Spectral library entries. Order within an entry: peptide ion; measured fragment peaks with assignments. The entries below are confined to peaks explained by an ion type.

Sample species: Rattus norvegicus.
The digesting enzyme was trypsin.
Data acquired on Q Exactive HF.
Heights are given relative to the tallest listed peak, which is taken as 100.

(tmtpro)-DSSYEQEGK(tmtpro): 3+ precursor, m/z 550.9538
136.076	100	Imm-Y
226.164	6	y1^2+
230.113	3	int. EQ-28
240.098	18	int. EQ-18
254.674	7	y2^2+
258.109	9	int. EQ
265.118	3	int. YE-28
293.113	7	int. YE
305.214	19	cleaved tag
420.241	13	b1
451.320	27	y1
489.264	4	b2-18
507.273	15	b2
508.341	92	y2
566.311	14	a3
576.295	41	b3-18
594.305	91	b3
619.373	12	y3-18
637.384	42	y3
729.373	33	a4
739.359	12	b4-18
747.432	12	y4-18
748.413	18	y4-17
757.369	77	b4
765.443	9	y4
858.416	9	a5
886.411	44	b5
1014.469	7	b6
Match confidence: confident

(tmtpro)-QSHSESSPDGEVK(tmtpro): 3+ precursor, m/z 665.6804
110.071	39	Imm-H
185.092	6	int. SP
213.087	17	int. PD
217.082	8	int. SE
225.098	7	int. SH
270.109	7	int. PDG
305.214	11	cleaved tag
320.180	12	b3-18^2+
399.151	23	int. PDGE
405.278	4	a1
433.273	25	b1
451.320	72	y1
502.296	6	b2-18
520.305	32	b2
550.388	52	y2
621.287	4	b9-18^2+
629.369	55	a3
630.295	12	b9^2+
639.355	6	b3-18
657.364	72	b3
679.430	12	y3
726.386	30	b4-18
736.453	59	y4
744.396	64	b4
845.442	19	a5
851.480	39	y5
855.428	38	b5-18
873.438	73	b5
942.460	52	b6-18
948.532	100	y6
960.469	49	b6
1019.510	8	a7
1029.492	46	b7-18
1035.565	10	y7
1047.503	26	b7
1122.594	10	y8
1251.645	4	y9
1316.609	12	b10
1445.646	16	b11
Match confidence: confident

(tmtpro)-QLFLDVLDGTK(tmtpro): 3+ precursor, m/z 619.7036
120.081	43	Imm-F
185.165	2	int. VL-28
187.108	5	int. DV-28
201.123	2	int. LD-28
213.160	1	int. VL
215.103	2	int. DV
229.118	9	int. LD
233.165	3	int. LF-28
261.159	3	int. LF
286.139	1	int. LDG
305.215	5	cleaved tag
328.186	2	int. LDV
376.187	7	int. FLD
405.278	2	a1
433.273	23	b1
451.320	27	y1
489.272	1	int. LFLD
518.362	3	a2
534.357	1	y2-18
546.357	61	b2
552.368	10	y2
591.379	10	y3-18
609.389	29	y3
665.431	6	a3
676.399	2	b3-17
693.426	60	b3
706.406	15	y4-18
724.416	34	y4
806.510	13	b4
819.490	7	y5-18
837.500	11	y5
921.536	100	b5
992.611	2	a6
1020.605	16	b6
Match confidence: confident

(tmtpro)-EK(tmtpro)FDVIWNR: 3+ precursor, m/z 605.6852
158.093	3	y1-17
159.092	15	Imm-W
175.119	22	y1
272.135	7	y2-17
305.214	8	cleaved tag
434.257	7	b1
458.214	6	y3-17
475.241	9	y3
588.325	8	y4
687.394	69	y5
785.393	4	y6-17
802.422	8	y6
866.559	4	b2
949.490	10	y7
1128.655	43	b4
1227.723	26	b5
1312.812	4	a6
1340.809	22	b6
1381.792	7	y8
1815.040	100	precursor
Match confidence: confident

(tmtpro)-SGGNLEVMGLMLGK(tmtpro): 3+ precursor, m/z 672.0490
288.138	7	int. VMG
302.152	5	int. MGL
305.215	13	cleaved tag
392.246	4	b1
451.320	26	y1
506.289	4	b3
508.342	100	y2
620.333	59	b4
621.426	47	y3
705.421	4	a5
733.417	63	b5
752.466	8	y4
862.459	37	b6
961.528	10	b7
Match confidence: confident

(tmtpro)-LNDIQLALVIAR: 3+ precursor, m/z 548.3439
157.134	3	int. LA-28
158.092	2	y1-17
175.119	10	y1
185.128	4	int. LA
185.165	3	int. LV-28
213.160	3	int. LV
214.155	2	int. IQ-28
229.130	3	y2-17
230.077	2	int. ND
242.150	3	int. IQ
246.156	3	y2
284.197	3	int. ALV
298.213	2	int. LAL
305.214	11	cleaved tag
313.187	2	int. QLA
342.213	4	y3-17
359.240	8	y3
390.303	2	a1
397.280	2	int. LALV
409.244	1	y11^3+
418.298	11	b1
458.309	14	y4
532.342	11	b2
571.392	23	y5
642.430	36	y6
647.368	100	b3
732.458	5	a4
755.514	32	y7
760.452	27	b4
860.517	2	a5
866.546	8	y8-17
883.572	26	y8
888.511	20	b5
Match confidence: confident